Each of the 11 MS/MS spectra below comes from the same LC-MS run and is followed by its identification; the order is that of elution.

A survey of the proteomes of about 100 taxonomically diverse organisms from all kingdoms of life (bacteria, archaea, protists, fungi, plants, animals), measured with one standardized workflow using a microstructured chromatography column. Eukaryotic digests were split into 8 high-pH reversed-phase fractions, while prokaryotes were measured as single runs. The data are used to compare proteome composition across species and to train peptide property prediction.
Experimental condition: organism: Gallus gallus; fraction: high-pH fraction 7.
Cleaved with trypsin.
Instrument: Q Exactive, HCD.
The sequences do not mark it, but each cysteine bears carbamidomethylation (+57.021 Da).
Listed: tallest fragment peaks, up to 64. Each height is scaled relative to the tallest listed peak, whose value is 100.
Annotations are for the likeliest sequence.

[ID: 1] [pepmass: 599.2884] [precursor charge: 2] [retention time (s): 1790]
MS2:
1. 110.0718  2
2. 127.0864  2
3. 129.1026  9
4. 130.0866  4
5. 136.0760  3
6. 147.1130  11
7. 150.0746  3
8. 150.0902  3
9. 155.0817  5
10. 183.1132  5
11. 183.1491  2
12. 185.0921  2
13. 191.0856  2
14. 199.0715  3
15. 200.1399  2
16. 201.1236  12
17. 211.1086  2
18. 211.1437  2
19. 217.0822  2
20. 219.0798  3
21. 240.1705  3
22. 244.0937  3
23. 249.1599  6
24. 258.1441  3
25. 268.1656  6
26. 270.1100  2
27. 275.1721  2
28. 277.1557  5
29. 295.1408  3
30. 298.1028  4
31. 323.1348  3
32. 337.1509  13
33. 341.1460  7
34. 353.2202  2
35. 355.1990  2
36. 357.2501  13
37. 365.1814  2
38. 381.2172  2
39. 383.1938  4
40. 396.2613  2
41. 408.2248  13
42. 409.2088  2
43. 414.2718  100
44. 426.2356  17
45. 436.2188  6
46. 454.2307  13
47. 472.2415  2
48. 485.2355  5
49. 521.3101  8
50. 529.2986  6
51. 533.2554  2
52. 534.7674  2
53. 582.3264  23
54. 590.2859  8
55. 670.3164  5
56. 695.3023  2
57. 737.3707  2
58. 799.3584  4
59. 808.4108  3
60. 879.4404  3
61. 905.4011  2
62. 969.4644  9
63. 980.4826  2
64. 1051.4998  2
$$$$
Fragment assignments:
m/z 147.1130: y1
m/z 275.1721: y2
m/z 533.2554: y4
m/z 670.3164: y5
m/z 799.3584: y6
m/z 969.4644: y8
m/z 485.2355: y8^2+
m/z 534.7674: y9^2+
m/z 129.1026: y1-18
m/z 130.0866: y1-17
m/z 1051.4998: y9-17
m/z 211.1086: b2-18
m/z 381.2172: b4-18
m/z 905.4011: b8-18
m/z 201.1236: a2
m/z 258.1441: a3
m/z 590.2859: precursor-18^2+
m/z 110.0718: immonium H
Likeliest peptide: EVGLEHEEQK, probability 99%
Modified residues: none
Molecular formula: C50H80N14O20
Precursor error: -4.2 ppm
Bonds covered: 7 of 9
Observed mass: 1196.562 Da
Stretches of unproven order: G3-L4

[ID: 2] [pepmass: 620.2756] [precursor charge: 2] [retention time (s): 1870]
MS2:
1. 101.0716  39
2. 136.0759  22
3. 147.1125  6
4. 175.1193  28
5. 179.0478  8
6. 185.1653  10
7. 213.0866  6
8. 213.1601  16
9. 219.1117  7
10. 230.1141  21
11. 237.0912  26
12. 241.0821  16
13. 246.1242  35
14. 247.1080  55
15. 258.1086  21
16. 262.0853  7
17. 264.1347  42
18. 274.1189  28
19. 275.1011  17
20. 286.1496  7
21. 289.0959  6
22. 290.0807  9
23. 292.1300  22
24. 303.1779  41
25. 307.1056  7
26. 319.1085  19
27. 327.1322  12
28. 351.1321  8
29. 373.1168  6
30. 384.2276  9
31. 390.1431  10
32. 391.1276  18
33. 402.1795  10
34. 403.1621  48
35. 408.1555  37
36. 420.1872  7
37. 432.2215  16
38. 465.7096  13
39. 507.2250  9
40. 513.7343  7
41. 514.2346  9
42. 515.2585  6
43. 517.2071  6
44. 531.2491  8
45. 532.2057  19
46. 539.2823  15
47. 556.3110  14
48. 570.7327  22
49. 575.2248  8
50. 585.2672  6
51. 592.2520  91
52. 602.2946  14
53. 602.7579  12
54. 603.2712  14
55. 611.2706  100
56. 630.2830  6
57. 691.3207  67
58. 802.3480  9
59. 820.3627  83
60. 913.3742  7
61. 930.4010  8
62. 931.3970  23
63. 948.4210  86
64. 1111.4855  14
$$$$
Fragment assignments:
m/z 175.1193: y1
m/z 303.1779: y2
m/z 432.2215: y3
m/z 592.2520: y4
m/z 691.3207: y5
m/z 820.3627: y6
m/z 948.4210: y7
m/z 1111.4855: y8
m/z 292.1300: b2
m/z 420.1872: b3
m/z 286.1496: y2-17
m/z 575.2248: y4-17
m/z 802.3480: y6-18
m/z 931.3970: y7-17
m/z 465.7096: y7-18^2+
m/z 274.1189: b2-18
m/z 275.1011: b2-17
m/z 402.1795: b3-18
m/z 403.1621: b3-17
m/z 532.2057: b4-17
m/z 630.2830: b5-18
m/z 101.0716: a1
m/z 264.1347: a2
m/z 611.2706: precursor-18^2+
m/z 230.1141: internal-QE-28
m/z 258.1086: internal-QE
m/z 262.0853: internal-CE-28
m/z 290.0807: internal-CE
m/z 517.2071: internal-QEVC
m/z 136.0759: immonium Y
Likeliest peptide: QYQEVCEQR, probability 99%
Modified residues: only the fixed ones
Molecular formula: C50H78N16O19S
Precursor error: +1.3 ppm
Bonds covered: 8 of 8
Observed mass: 1238.537 Da
Stretches of unproven order: none

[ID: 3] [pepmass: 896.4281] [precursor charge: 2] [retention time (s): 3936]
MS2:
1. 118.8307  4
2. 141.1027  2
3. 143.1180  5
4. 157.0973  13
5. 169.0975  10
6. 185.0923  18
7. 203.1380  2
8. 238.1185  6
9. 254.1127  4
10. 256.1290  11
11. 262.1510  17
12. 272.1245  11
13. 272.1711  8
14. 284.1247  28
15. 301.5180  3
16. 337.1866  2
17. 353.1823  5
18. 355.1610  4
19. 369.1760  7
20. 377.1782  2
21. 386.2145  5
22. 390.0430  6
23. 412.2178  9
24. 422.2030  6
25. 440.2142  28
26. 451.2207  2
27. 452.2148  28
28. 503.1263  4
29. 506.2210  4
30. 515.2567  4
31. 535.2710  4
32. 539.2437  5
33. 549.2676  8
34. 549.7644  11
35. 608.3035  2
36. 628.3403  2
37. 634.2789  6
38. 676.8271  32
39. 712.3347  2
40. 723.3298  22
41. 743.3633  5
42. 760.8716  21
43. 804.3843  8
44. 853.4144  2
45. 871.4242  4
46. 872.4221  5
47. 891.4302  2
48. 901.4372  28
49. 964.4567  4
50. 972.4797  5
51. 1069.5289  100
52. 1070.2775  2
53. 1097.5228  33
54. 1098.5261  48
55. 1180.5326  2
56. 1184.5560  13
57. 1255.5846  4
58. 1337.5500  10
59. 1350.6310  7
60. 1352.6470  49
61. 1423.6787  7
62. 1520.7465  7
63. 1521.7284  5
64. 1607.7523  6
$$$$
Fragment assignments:
m/z 262.1510: y2
m/z 377.1782: y3
m/z 506.2210: y4
m/z 634.2789: y5
m/z 804.3843: y7
m/z 901.4372: y8
m/z 972.4797: y9
m/z 1069.5289: y10
m/z 535.2710: y10^2+
m/z 1184.5560: y11
m/z 1255.5846: y12
m/z 1352.6470: y13
m/z 676.8271: y13^2+
m/z 1423.6787: y14
m/z 1520.7465: y15
m/z 760.8716: y15^2+
m/z 185.0923: b2
m/z 272.1245: b3
m/z 369.1760: b4
m/z 440.2142: b5
m/z 608.3035: b7
m/z 723.3298: b8
m/z 254.1127: b3-18
m/z 422.2030: b5-18
m/z 157.0973: a2
m/z 412.2178: a5
m/z 141.1027: internal-PA-28
m/z 169.0975: internal-PA
m/z 238.1185: internal-SPA-18
m/z 256.1290: internal-SPA
m/z 284.1247: internal-PAD
m/z 337.1866: internal-PAPA
m/z 353.1823: internal-PSPA
m/z 355.1610: internal-APAD
m/z 452.2148: internal-PAPAD
m/z 549.2676: internal-PAPADP
Likeliest peptide: SPSPAPADPAPAVQEDSR, probability 99%
Modified residues: none
Molecular formula: C75H118N22O29
Precursor error: -1.0 ppm
Bonds covered: 14 of 17
Observed mass: 1790.842 Da
Stretches of unproven order: S1-P2, A12-V13, S17-R18

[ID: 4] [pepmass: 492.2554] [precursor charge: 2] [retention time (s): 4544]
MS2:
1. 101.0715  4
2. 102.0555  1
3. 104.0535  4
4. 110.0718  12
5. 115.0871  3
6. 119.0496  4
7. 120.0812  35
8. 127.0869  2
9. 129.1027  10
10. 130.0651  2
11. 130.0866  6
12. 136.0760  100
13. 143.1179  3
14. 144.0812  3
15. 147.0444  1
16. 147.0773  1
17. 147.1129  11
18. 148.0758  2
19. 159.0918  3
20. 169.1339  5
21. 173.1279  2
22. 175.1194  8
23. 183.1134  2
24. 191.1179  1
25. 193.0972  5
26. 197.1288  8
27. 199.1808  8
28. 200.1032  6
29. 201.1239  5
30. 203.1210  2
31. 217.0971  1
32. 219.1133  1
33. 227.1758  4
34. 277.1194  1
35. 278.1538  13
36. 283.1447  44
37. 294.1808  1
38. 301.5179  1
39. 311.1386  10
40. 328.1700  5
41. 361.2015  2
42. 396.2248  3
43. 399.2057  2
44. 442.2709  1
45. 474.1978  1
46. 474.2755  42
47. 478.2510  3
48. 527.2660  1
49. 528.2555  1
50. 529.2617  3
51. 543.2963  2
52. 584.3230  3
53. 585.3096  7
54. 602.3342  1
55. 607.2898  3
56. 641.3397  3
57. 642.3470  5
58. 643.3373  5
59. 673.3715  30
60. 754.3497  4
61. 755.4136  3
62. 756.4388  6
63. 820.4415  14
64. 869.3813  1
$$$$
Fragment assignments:
m/z 147.1129: y1
m/z 278.1538: y2
m/z 474.2755: y4
m/z 602.3342: y5
m/z 673.3715: y6
m/z 820.4415: y7
m/z 311.1386: b2
m/z 607.2898: b5
m/z 129.1027: y1-18
m/z 130.0866: y1-17
m/z 585.3096: y5-17
m/z 283.1447: a2
m/z 169.1339: internal-PV-28
m/z 191.1179: internal-FA-28
m/z 197.1288: internal-PV
m/z 200.1032: internal-AQ
m/z 219.1133: internal-FA
m/z 328.1700: internal-PVM
m/z 396.2248: internal-AQPV
m/z 101.0715: immonium Q
m/z 104.0535: immonium M
m/z 120.0812: immonium F
m/z 136.0760: immonium Y
Likeliest peptide: YFAQPVMK, probability 99%
Modified residues: none
Molecular formula: C47H70N10O11S
Precursor error: +1.6 ppm
Bonds covered: 7 of 7
Observed mass: 982.496 Da
Stretches of unproven order: none

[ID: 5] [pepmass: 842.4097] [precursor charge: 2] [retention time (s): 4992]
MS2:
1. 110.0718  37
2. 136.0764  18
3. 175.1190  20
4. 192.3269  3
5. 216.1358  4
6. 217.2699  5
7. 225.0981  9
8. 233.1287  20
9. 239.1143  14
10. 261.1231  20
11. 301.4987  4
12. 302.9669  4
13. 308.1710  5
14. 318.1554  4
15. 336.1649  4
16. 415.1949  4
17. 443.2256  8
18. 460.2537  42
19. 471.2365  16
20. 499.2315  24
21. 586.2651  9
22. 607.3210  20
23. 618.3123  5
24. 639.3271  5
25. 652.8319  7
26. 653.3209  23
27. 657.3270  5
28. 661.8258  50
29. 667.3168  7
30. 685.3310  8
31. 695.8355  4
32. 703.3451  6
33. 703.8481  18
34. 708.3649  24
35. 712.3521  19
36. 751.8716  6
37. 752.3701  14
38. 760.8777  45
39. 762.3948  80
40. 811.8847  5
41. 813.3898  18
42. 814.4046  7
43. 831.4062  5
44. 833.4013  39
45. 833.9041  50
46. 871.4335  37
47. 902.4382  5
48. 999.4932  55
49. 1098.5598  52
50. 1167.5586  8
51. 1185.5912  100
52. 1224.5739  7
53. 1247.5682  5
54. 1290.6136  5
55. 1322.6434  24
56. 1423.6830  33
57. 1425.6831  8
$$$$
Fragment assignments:
m/z 175.1190: y1
m/z 460.2537: y4
m/z 607.3210: y5
m/z 708.3649: y6
m/z 871.4335: y7
m/z 999.4932: y8
m/z 1098.5598: y9
m/z 1185.5912: y10
m/z 1322.6434: y11
m/z 661.8258: y11^2+
m/z 1423.6830: y12
m/z 712.3521: y12^2+
m/z 760.8777: y13^2+
m/z 261.1231: b2
m/z 499.2315: b4
m/z 586.2651: b5
m/z 685.3310: b6
m/z 813.3898: b7
m/z 1224.5739: b10
m/z 443.2256: y4-17
m/z 652.8319: y11-18^2+
m/z 653.3209: y11-17^2+
m/z 703.3451: y12-18^2+
m/z 703.8481: y12-17^2+
m/z 751.8716: y13-18^2+
m/z 752.3701: y13-17^2+
m/z 667.3168: b6-18
m/z 695.8355: b12-18^2+
m/z 233.1287: a2
m/z 471.2365: a4
m/z 833.4013: precursor-18^2+
m/z 833.9041: precursor-17^2+
m/z 225.0981: internal-HS
m/z 239.1143: internal-TH
m/z 318.1554: internal-PTH-18
m/z 336.1649: internal-PTH
m/z 110.0718: immonium H
m/z 136.0764: immonium Y
Likeliest peptide: YPTHSVQYTFPSTR, probability 99%
Modified residues: none
Molecular formula: C77H110N20O23
Precursor error: -0.3 ppm
Bonds covered: 11 of 13
Observed mass: 1682.805 Da
Stretches of unproven order: P11-T13

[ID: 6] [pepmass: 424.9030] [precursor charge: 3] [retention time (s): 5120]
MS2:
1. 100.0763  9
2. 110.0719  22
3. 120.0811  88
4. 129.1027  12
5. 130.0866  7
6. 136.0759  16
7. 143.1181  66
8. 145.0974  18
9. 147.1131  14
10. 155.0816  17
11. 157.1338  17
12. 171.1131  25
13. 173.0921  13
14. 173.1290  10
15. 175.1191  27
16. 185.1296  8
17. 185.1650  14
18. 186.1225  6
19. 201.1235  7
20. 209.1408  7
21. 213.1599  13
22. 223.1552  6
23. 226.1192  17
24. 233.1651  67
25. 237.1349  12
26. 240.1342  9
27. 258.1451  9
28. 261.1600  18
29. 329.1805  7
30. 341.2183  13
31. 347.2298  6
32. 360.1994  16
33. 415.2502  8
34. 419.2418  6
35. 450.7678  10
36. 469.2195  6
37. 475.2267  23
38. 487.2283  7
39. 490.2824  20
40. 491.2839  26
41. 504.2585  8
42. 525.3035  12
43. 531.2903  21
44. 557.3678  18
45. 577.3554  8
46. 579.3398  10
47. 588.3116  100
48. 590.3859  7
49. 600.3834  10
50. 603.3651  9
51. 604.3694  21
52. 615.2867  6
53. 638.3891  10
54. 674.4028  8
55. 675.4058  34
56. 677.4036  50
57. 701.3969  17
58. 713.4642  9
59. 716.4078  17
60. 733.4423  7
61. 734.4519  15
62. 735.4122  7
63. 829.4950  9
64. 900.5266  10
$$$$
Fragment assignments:
m/z 147.1131: y1
m/z 347.2298: y3
m/z 557.3678: y5
m/z 237.1349: b2
m/z 487.2283: b4
m/z 615.2867: b5
m/z 129.1027: y1-18
m/z 130.0866: y1-17
m/z 469.2195: b4-18
m/z 209.1408: a2
m/z 110.0719: immonium H
m/z 136.0759: immonium Y
Likeliest peptide: HVSYQTPLSLK, probability 90%
Modified residues: none
Molecular formula: C58H93N15O17
Precursor error: -0.2 ppm
Bonds covered: 6 of 10
Observed mass: 1271.687 Da
Stretches of unproven order: H1-V2, S3-Y4, P7-L8, S9-L10

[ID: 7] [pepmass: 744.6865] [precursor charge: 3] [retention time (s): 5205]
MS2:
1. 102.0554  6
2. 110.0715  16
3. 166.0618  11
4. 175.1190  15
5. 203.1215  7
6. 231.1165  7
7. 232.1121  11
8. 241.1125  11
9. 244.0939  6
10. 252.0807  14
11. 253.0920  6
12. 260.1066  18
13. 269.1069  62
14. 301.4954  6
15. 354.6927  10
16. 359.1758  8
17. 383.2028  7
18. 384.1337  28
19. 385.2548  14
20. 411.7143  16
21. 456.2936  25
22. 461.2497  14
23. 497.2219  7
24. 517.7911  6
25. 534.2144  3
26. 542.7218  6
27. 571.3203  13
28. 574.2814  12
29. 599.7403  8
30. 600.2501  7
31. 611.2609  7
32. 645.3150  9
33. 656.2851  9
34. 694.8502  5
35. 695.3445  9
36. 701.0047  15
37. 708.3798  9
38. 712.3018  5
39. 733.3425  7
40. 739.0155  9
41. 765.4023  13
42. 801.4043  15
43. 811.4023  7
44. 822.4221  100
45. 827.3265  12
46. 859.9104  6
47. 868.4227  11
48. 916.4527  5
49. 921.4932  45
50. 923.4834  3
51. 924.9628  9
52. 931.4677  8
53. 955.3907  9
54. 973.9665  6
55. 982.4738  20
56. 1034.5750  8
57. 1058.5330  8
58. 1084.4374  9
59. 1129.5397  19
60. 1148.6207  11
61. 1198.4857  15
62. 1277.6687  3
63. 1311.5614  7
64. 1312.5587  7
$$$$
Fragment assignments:
m/z 175.1190: y1
m/z 385.2548: y3
m/z 456.2936: y4
m/z 571.3203: y5
m/z 708.3798: y6
m/z 354.6927: y6^2+
m/z 765.4023: y7
m/z 383.2028: y7^2+
m/z 822.4221: y8
m/z 411.7143: y8^2+
m/z 921.4932: y9
m/z 461.2497: y9^2+
m/z 1034.5750: y10
m/z 517.7911: y10^2+
m/z 1148.6207: y11
m/z 1277.6687: y12
m/z 811.4023: y15^2+
m/z 868.4227: y16^2+
m/z 924.9628: y17^2+
m/z 982.4738: y18^2+
m/z 701.0047: y19^3+
m/z 269.1069: b2
m/z 384.1337: b3
m/z 497.2219: b4
m/z 611.2609: b5
m/z 712.3018: b6
m/z 955.3907: b8
m/z 1084.4374: b9
m/z 542.7218: b9^2+
m/z 1198.4857: b10
m/z 599.7403: b10^2+
m/z 1311.5614: b11
m/z 656.2851: b11^2+
m/z 694.8502: y13-17^2+
m/z 859.9104: y16-17^2+
m/z 916.4527: y17-17^2+
m/z 973.9665: y18-17^2+
m/z 534.2144: b9-17^2+
m/z 241.1125: a2
m/z 739.0155: precursor-17^3+
m/z 244.0939: internal-DQ
m/z 253.0920: internal-HD
m/z 102.0554: immonium E
m/z 110.0715: immonium H
m/z 1312.5587: b11 iso1
Likeliest peptide: MHDLNTDQENLVGGHDAPIR, probability 99%
Modified residues: none
Molecular formula: C92H146N30O33S
Precursor error: -0.6 ppm
Bonds covered: 17 of 19
Observed mass: 2231.038 Da
Stretches of unproven order: D7-Q8, P18-I19

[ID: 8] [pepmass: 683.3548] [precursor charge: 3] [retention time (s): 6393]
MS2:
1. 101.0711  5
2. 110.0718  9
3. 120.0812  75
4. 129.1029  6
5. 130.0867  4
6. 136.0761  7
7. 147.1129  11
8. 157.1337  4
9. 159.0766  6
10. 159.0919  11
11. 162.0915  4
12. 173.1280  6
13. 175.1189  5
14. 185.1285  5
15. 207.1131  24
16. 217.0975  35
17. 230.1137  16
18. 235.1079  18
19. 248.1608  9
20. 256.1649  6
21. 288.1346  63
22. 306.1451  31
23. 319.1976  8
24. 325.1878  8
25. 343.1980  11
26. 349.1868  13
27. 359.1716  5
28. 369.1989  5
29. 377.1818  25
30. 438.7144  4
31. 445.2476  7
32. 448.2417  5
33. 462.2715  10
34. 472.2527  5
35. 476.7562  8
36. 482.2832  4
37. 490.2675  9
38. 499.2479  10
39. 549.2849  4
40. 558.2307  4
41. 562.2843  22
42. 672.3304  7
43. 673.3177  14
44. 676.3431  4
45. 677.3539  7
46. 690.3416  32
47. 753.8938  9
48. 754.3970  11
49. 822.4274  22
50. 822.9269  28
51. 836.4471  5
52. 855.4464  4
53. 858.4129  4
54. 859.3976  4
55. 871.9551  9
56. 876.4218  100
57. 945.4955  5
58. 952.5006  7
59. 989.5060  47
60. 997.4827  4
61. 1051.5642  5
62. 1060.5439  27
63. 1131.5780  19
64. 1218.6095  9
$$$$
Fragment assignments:
m/z 175.1189: y1
m/z 369.1989: y3
m/z 482.2832: y4
m/z 855.4464: y7
m/z 952.5006: y8
m/z 476.7562: y8^2+
m/z 1051.5642: y9
m/z 753.8938: y13^2+
m/z 822.4274: y14^2+
m/z 871.9551: y15^2+
m/z 945.4955: y16^2+
m/z 159.0766: b2
m/z 306.1451: b3
m/z 997.4827: b9
m/z 499.2479: b9^2+
m/z 288.1346: b3-18
m/z 677.3539: precursor-18^3+
m/z 110.0718: immonium H
m/z 120.0812: immonium F
m/z 754.3970: y13^2+ iso1
m/z 822.9269: y14^2+ iso1
Likeliest peptide: GTFVHSRPDVPMEILHGR, probability 99%
Modified residues: none
Molecular formula: C90H142N28O25S
Precursor error: +0.2 ppm
Bonds covered: 10 of 17
Observed mass: 2047.043 Da
Stretches of unproven order: G1-T2, S6-D9, M12-I14, H16-G17

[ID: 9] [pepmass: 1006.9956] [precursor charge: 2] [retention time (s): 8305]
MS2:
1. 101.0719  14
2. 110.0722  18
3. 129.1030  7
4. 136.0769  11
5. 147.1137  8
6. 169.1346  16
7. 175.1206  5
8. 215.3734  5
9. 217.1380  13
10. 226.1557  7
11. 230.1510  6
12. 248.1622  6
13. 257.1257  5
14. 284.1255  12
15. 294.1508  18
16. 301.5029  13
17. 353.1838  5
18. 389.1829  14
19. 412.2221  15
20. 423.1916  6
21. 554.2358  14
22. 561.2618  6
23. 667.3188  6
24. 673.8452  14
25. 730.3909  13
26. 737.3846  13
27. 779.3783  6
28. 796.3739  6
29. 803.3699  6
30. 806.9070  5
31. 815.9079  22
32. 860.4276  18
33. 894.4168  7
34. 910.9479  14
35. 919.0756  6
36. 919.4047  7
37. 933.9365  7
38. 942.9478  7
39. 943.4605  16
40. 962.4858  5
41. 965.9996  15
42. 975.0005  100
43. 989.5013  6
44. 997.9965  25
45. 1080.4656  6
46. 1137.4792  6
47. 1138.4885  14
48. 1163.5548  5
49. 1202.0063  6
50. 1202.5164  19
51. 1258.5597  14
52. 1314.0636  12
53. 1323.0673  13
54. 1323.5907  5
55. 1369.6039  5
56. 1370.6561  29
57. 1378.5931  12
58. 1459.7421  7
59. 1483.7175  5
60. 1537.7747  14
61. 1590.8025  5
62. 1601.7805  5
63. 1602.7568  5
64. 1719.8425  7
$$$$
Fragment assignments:
m/z 147.1137: y1
m/z 294.1508: y2
m/z 423.1916: y3
m/z 554.2358: y4
m/z 667.3188: y5
m/z 1601.7805: y13
m/z 894.4168: y15^2+
m/z 942.9478: y16^2+
m/z 226.1557: b2
m/z 412.2221: b4
m/z 737.3846: b7
m/z 673.8452: b12^2+
m/z 1459.7421: b13
m/z 730.3909: b13^2+
m/z 1590.8025: b14
m/z 1719.8425: b15
m/z 860.4276: b15^2+
m/z 933.9365: b16^2+
m/z 129.1030: y1-18
m/z 230.1510: y2-64
m/z 1537.7747: y13-64
m/z 910.9479: y16-64^2+
m/z 975.0005: precursor-64^2+
m/z 997.9965: precursor-18^2+
m/z 284.1255: internal-PGE
m/z 110.0722: immonium H
Likeliest peptide: KPGEPIDLHMVEIMEM[Oxidation]K, probability 99%
Modified residues: oxidation on M16
Molecular formula: C87H145N21O27S3
Precursor error: -0.7 ppm
Bonds covered: 9 of 16
Observed mass: 2011.977 Da
Stretches of unproven order: G3-E4, P5-D7, L8-E12

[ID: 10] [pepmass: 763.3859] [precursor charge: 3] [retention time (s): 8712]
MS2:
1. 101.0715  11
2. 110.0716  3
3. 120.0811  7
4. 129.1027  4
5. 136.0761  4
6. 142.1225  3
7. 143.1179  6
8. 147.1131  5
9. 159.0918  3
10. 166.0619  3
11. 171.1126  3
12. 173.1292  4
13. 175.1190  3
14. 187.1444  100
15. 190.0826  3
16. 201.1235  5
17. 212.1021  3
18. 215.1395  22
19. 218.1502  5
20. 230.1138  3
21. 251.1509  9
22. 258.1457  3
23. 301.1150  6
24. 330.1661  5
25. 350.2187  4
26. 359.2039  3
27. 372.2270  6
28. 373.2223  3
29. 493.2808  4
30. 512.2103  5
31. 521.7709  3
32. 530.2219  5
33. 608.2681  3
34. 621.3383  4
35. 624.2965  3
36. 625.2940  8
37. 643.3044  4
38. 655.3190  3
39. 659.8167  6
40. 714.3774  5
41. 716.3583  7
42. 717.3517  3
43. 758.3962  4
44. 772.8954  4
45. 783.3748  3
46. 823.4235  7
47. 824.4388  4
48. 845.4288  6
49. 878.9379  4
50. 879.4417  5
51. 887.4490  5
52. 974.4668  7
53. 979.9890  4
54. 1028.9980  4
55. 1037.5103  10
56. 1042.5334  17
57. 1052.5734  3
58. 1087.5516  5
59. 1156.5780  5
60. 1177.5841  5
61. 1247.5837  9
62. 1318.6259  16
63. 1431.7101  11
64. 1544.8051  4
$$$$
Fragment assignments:
m/z 147.1131: y1
m/z 218.1502: y2
m/z 493.2808: y4
m/z 621.3383: y5
m/z 758.3962: y6
m/z 845.4288: y7
m/z 974.4668: y8
m/z 1087.5516: y9
m/z 1247.5837: y10
m/z 624.2965: y10^2+
m/z 1318.6259: y11
m/z 659.8167: y11^2+
m/z 1431.7101: y12
m/z 716.3583: y12^2+
m/z 1544.8051: y13
m/z 772.8954: y13^2+
m/z 823.4235: y14^2+
m/z 887.4490: y15^2+
m/z 979.9890: y17^2+
m/z 1037.5103: y18^2+
m/z 215.1395: b2
m/z 330.1661: b3
m/z 643.3044: b6
m/z 129.1027: y1-18
m/z 201.1235: y2-17
m/z 878.9379: y15-17^2+
m/z 1028.9980: y18-17^2+
m/z 625.2940: b6-18
m/z 187.1444: a2
m/z 212.1021: internal-QT-18
m/z 230.1138: internal-QT
m/z 301.1150: internal-DGQ
m/z 101.0715: immonium Q
m/z 110.0716: immonium H
m/z 120.0811: immonium F
m/z 879.4417: y15-17^2+ iso1
Likeliest peptide: TIDGQQTIIACIESHQFQAK, probability 99%
Modified residues: only the fixed ones
Molecular formula: C98H158N28O33S
Precursor error: +4.0 ppm
Bonds covered: 16 of 19
Observed mass: 2287.136 Da
Stretches of unproven order: T1-I2, G4-Q5, F17-Q18

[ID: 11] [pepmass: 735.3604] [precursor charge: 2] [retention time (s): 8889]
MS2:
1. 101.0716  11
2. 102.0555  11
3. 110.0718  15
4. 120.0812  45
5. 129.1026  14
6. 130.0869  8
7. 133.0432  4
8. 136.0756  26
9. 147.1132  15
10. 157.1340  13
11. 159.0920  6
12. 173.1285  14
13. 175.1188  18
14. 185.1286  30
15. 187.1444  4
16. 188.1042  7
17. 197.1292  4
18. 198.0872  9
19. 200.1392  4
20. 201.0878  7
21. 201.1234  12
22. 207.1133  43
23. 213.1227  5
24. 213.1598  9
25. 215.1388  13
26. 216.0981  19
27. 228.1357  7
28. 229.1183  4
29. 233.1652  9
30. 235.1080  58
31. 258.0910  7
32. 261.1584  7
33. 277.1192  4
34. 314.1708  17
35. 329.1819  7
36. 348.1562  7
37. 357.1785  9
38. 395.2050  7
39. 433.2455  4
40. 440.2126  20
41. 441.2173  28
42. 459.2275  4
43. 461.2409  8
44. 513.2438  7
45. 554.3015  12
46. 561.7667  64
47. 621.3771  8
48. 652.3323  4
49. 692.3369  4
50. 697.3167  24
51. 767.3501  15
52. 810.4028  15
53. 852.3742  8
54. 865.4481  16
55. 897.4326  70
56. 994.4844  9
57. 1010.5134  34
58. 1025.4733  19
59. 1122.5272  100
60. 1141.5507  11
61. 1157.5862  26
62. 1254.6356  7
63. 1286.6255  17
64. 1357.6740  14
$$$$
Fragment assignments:
m/z 175.1188: y1
m/z 395.2050: y3
m/z 621.3771: y5
m/z 865.4481: y7
m/z 1025.4733: y8
m/z 513.2438: y8^2+
m/z 1122.5272: y9
m/z 561.7667: y9^2+
m/z 235.1080: b2
m/z 207.1133: a2
m/z 102.0555: immonium E
m/z 120.0812: immonium F
m/z 133.0432: immonium C(cam)
m/z 136.0756: immonium Y
Likeliest peptide: SFIPCEDLLYGR, probability 99%
Modified residues: only the fixed ones
Molecular formula: C66H100N16O20S
Precursor error: +2.9 ppm
Bonds covered: 7 of 11
Observed mass: 1468.706 Da
Stretches of unproven order: S1-F2, E6-D7, Y10-G11